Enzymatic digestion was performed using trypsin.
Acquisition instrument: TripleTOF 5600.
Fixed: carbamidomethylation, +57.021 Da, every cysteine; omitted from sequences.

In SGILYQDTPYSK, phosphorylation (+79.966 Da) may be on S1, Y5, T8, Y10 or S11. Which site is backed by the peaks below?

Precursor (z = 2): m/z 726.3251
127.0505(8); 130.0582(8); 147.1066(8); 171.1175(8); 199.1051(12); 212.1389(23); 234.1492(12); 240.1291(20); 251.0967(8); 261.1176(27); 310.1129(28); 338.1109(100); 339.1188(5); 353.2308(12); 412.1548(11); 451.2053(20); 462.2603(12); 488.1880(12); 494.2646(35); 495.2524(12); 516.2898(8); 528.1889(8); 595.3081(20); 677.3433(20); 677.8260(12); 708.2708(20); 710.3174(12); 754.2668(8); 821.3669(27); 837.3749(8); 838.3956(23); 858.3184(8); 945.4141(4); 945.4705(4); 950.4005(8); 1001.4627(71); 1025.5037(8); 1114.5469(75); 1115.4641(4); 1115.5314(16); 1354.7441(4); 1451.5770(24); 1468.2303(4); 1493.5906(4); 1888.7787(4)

The evidence from b3 at 338.1109, y8 at 1001.4627 and y9 at 1114.5469 fits S1 and not Y5. b3 at 338.1109, y8 at 1001.4627 and y9 at 1114.5469 will fit S1 but will not fit T8. S1 fits b3 at 338.1109, y8 at 1001.4627 and y9 at 1114.5469; the alternative, Y10, fails to. It is on S1, making the peptide S[Phospho]GILYQDTPYSK.

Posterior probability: 99%
Identified fragments: 338.1109 [b3], 1114.5469 [y9], 1001.4627 [y8], 494.2646 [y4], 310.1129 [a3], 821.3669 [y7-NH3], 838.3956 [y7], 595.3081 [y5], 677.3433 [precursor-H3PO4++], 234.1492 [y2], 127.0505 [b2-H3PO4], 516.2898 [b5-H3PO4]